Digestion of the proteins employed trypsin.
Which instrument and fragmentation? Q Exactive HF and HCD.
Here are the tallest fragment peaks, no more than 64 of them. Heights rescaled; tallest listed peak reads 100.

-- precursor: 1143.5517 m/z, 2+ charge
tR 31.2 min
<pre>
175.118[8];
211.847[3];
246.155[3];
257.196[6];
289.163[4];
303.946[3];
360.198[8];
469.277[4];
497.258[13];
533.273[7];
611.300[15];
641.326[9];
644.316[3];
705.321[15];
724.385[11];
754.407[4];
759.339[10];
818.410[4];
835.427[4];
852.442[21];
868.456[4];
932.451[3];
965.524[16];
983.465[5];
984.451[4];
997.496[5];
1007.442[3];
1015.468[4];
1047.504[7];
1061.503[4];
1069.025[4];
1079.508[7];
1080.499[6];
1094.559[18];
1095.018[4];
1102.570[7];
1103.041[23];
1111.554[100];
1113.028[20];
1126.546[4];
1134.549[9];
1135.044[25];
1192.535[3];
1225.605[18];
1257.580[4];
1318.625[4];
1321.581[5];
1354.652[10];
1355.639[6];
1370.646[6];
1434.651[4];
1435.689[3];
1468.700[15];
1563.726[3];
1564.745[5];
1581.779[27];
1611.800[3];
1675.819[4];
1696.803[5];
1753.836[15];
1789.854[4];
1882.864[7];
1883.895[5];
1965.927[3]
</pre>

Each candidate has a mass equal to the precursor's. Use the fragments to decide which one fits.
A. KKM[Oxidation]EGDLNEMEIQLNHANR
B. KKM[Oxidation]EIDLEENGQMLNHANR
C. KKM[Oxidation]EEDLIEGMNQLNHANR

The answer is A.

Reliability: 0.99
Annotated peaks:
ion	m/z
y1	175.12
b2	257.20
y2	289.16
y3	360.20
b4-CH4SO	469.28
y4	497.26
b4	533.27
y5	611.30
b6-CH4SO	641.33
b6	705.32
y6	724.39
b7-CH4SO	754.41
b7	818.41
y7-NH3	835.43
y7	852.44
b8-CH4SO	868.46
b8	932.45
y8	965.52
b9-CH4SO	997.50
y17++	1015.47
b18-H2O++	1047.50
b9	1061.50
y18++	1079.51
y9	1094.56
precursor-CH4SO++	1111.55
precursor-H2O++	1134.55
precursor-NH3++	1135.04
b10	1192.54
y10	1225.61
b11-CH4SO	1257.58
b11	1321.58
y11	1354.65
b12	1434.65
y12	1468.70
y13-NH3	1564.75
y13	1581.78
b14-CH4SO	1611.80
b14	1675.82
y14	1696.80
y15	1753.84
b15	1789.85
y16	1882.86